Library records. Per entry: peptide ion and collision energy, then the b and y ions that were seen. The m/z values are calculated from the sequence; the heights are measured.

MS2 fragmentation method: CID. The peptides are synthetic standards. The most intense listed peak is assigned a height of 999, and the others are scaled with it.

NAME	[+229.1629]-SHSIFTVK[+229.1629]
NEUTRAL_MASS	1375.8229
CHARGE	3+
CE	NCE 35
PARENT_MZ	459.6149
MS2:
- 227.634, 29 <b2(2+)>
- 238.176, 15 <y2(2+)>
- 271.150, 191 <b3(2+)>
- 288.700, 59 <y3(2+)>
- 327.692, 852 <b4(2+)>
- 362.234, 294 <y4(2+)>
- 376.276, 999 <y1>
- 401.226, 896 <b5(2+)>
- 451.750, 367 <b6(2+)>
- 475.344, 764 <y2>
- 501.285, 176 <b7(2+)>
- 541.293, 220 <b3>
- 576.392, 779 <y3>
- 654.377, 426 <b4>
- 723.460, 749 <y4>
- 801.446, 73 <b5>
//

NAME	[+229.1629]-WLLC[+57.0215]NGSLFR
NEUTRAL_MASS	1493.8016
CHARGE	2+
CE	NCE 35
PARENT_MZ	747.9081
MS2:
- 322.187, 60 <y2>
- 416.250, 599 <b1>
- 435.271, 60 <y3>
- 483.745, 10 <y8(2+)>
- 522.303, 130 <y4>
- 529.334, 559 <b2>
- 579.325, 140 <y5>
- 642.418, 539 <b3>
- 693.368, 300 <y6>
- 802.448, 210 <b4>
- 853.398, 579 <y7>
- 916.491, 160 <b5>
- 966.483, 859 <y8>
- 973.513, 100 <b6>
- 1060.545, 280 <b7>
- 1079.567, 999 <y9>
- 1173.629, 270 <b8>
- 1320.697, 230 <b9>
//

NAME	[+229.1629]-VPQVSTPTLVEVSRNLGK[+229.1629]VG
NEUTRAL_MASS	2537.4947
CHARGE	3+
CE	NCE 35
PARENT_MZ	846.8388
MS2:
- 329.239, 100 <b1>
- 554.350, 10 <b3>
- 579.861, 20 <y9(2+)>
- 589.387, 20 <y4>
- 653.418, 20 <b4>
- 693.917, 10 <y11(2+)>
- 702.471, 20 <y5>
- 740.450, 10 <b5>
- 800.983, 10 <y13(2+)>
- 816.514, 30 <y6>
- 849.509, 20 <y14(2+)>
- 900.033, 20 <y15(2+)>
- 943.549, 90 <y16(2+)>
- 993.083, 70 <y17(2+)>
- 1057.113, 20 <y18(2+)>
- 1059.647, 10 <y8>
- 1105.639, 999 <y19(2+)>
- 1182.704, 10 <b18(2+)>
- 1698.011, 10 <y14>
//

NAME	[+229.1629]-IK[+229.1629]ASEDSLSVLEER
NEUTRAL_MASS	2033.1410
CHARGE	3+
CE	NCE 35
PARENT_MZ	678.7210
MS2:
- 304.162, 320 <y2>
- 343.254, 50 <b1>
- 350.760, 80 <b2(2+)>
- 386.278, 80 <b3(2+)>
- 429.794, 80 <b4(2+)>
- 433.204, 20 <y3>
- 494.316, 190 <b5(2+)>
- 546.288, 80 <y4>
- 551.829, 999 <b6(2+)>
- 595.345, 230 <b7(2+)>
- 645.357, 70 <y5>
- 651.887, 210 <b8(2+)>
- 667.825, 10 <y12(2+)>
- 695.403, 490 <b9(2+)>
- 700.512, 20 <b2>
- 732.389, 180 <y6>
- 744.937, 330 <b10(2+)>
- 771.549, 10 <b3>
- 801.479, 340 <b11(2+)>
- 845.473, 80 <y7>
- 846.454, 280 <y13(2+)>
- 858.581, 20 <b4>
- 866.001, 699 <b12(2+)>
- 930.522, 280 <b13(2+)>
- 932.505, 529 <y8>
- 987.624, 10 <b5>
- 1047.532, 90 <y9>
- 1102.651, 20 <b6>
- 1176.574, 30 <y10>
- 1189.683, 10 <b7>
- 1263.606, 40 <y11>
- 1302.767, 20 <b8>
- 1334.643, 30 <y12>
- 1389.799, 10 <b9>
//

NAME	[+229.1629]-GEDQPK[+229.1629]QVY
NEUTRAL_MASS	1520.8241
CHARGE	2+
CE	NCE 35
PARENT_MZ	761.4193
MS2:
- 287.192, 20 <b1>
- 416.234, 90 <b2>
- 531.261, 999 <b3>
- 557.319, 140 <b6(2+)>
- 621.348, 639 <b7(2+)>
- 659.320, 180 <b4>
- 670.882, 509 <b8(2+)>
- 766.466, 20 <y4>
- 863.519, 230 <y5>
- 991.577, 500 <y6>
- 1106.604, 60 <y7>
- 1113.630, 20 <b6>
//

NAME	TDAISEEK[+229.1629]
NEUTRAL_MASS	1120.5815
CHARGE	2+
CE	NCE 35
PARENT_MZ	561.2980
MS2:
- 217.082, 90 <b2>
- 288.119, 280 <b3>
- 361.200, 20 <y4(2+)>
- 376.276, 380 <y1>
- 401.203, 300 <b4>
- 417.742, 20 <y5(2+)>
- 453.261, 120 <y6(2+)>
- 488.235, 90 <b5>
- 505.318, 390 <y2>
- 510.774, 20 <y7(2+)>
- 617.278, 170 <b6>
- 634.361, 250 <y3>
- 721.393, 999 <y4>
- 746.320, 160 <b7>
- 834.477, 100 <y5>
- 905.514, 40 <y6>
//

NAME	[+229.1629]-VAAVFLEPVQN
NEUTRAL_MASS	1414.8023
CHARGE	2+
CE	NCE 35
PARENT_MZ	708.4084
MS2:
- 261.119, 30 <y2>
- 457.241, 420 <y4>
- 471.313, 30 <b3>
- 570.381, 140 <b4>
- 586.283, 100 <y5>
- 699.367, 130 <y6>
- 717.450, 50 <b5>
- 830.534, 180 <b6>
- 846.436, 80 <y7>
- 945.504, 20 <y8>
- 959.576, 999 <b7>
- 1056.629, 10 <b8>
- 1155.698, 60 <b9>
//